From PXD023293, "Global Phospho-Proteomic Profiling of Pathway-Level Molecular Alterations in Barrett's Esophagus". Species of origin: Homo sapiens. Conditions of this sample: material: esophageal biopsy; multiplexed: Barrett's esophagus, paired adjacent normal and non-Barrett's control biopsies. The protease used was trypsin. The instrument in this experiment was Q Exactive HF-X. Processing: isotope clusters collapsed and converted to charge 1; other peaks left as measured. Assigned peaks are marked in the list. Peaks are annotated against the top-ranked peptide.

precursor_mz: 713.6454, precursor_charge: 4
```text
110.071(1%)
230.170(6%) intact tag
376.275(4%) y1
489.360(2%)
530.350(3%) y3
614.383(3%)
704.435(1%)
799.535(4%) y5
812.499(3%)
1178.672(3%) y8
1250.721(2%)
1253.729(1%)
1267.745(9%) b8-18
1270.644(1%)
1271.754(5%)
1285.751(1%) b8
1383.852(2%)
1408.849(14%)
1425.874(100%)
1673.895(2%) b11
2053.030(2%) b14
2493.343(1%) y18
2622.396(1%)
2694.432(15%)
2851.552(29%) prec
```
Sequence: [TMT6plex]-EAAQEAVK[TMT6plex]LC[Carbamidomethyl]DSYEIRPGK[TMT6plex]
Conf.: highly likely, 90%
Monoisotopic mass: 2850.5518 Da | Precursor error: +0.2 ppm | Bonds covered: 6 of 18 | Organism: Homo sapiens | Neutral mass: 2850.552 Da